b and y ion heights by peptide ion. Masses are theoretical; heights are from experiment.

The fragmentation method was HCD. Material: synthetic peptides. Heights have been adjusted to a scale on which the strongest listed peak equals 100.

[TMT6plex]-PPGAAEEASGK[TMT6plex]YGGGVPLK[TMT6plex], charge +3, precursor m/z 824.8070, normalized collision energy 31
* 293.710: 1 "y3²⁺"
* 327.223: 5 "b1"
* 376.276: 35 "y1"
* 481.297: 4 "b3"
* 489.360: 2 "y2"
* 552.334: 8 "b4"
* 586.413: 100 "y3"
* 623.371: 5 "b5"
* 685.481: 5 "y4"
* 688.937: 7 "y9²⁺"
* 717.448: 13 "y10²⁺"
* 727.406: 39 "b11²⁺"
* 742.502: 5 "y5"
* 752.414: 11 "b6"
* 760.964: 14 "y11²⁺"
* 796.482: 21 "y12²⁺"
* 799.524: 9 "y6"
* 808.938: 32 "b12²⁺"
* 837.449: 12 "b13²⁺"
* 856.545: 27 "y7"
* 861.004: 12 "y13²⁺"
* 865.959: 10 "b14²⁺"
* 881.457: 16 "b7"
* 894.470: 22 "b15²⁺"
* 925.525: 6 "y14²⁺"
* 944.004: 83 "b16²⁺"
* 952.494: 7 "b8"
* 961.043: 11 "y15²⁺"
* 992.531: 4 "b17²⁺"
* 996.562: 5 "y16²⁺"
* 1019.609: 16 "y8"
* 1025.073: 5 "y17²⁺"
* 1039.526: 6 "b9"
* 1049.073: 15 "b18²⁺"
* 1073.599: 57 "y18²⁺"
* 1096.547: 4 "b10"
* 1433.888: 2 "y10"
* 1520.920: 2 "y11"
* 1730.911: 3 "b14"
* 1887.001: 2 "b16"

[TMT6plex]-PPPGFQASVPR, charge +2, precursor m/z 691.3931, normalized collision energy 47
* 175.119: 69 "y1"
* 272.172: 100 "y2"
* 327.223: 26 "b1"
* 424.276: 7 "b2"
* 458.272: 18 "y4"
* 479.759: 2 "y9²⁺"
* 529.309: 19 "y5"
* 578.350: 89 "b4"
* 725.418: 33 "b5"
* 804.436: 4 "y7"
* 853.477: 18 "b6"
* 861.458: 10 "y8"
* 924.514: 7 "b7"
* 958.510: 20 "y9"
* 1011.546: 3 "b8"
* 1055.563: 30 "y10"

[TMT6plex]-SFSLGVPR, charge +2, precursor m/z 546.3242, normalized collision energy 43
* 175.119: 30 "y1"
* 272.172: 37 "y2"
* 317.202: 21 "b1"
* 371.240: 4 "y3"
* 428.262: 11 "y4"
* 464.271: 14 "b2"
* 541.346: 7 "y5"
* 551.303: 44 "b3"
* 628.378: 10 "y6"
* 664.387: 22 "b4"
* 721.408: 100 "b5"
* 775.446: 11 "y7"
* 820.477: 14 "b6"

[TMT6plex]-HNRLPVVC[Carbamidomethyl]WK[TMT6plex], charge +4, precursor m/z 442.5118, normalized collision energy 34
* 250.824: 4 "b4³⁺"
* 283.175: 3 "b5³⁺"
* 316.198: 2 "b6³⁺"
* 319.190: 7 "b3²⁺"
* 361.696: 4 "y3²⁺"
* 375.732: 14 "b4²⁺"
* 376.276: 61 "y1"
* 424.259: 19 "b5²⁺"
* 473.793: 100 "b6²⁺"
* 523.327: 60 "b7²⁺"
* 562.355: 51 "y2"
* 603.342: 12 "b8²⁺"
* 722.386: 14 "y3"
* 946.578: 3 "b6"

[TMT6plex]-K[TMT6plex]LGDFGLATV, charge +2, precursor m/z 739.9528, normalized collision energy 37
* 118.086: 2 "y1"
* 219.134: 17 "y2"
* 290.171: 1 "y3"
* 510.318: 14 "b5²⁺"
* 538.829: 100 "b6²⁺"
* 587.428: 7 "b1"
* 595.371: 75 "b7²⁺"
* 630.889: 47 "b8²⁺"
* 681.413: 9 "b9²⁺"
* 700.512: 2 "b2"
* 872.561: 7 "b4"
* 1019.629: 2 "b5"
* 1076.651: 8 "b6"
* 1189.734: 4 "b7"
* 1260.772: 2 "b8"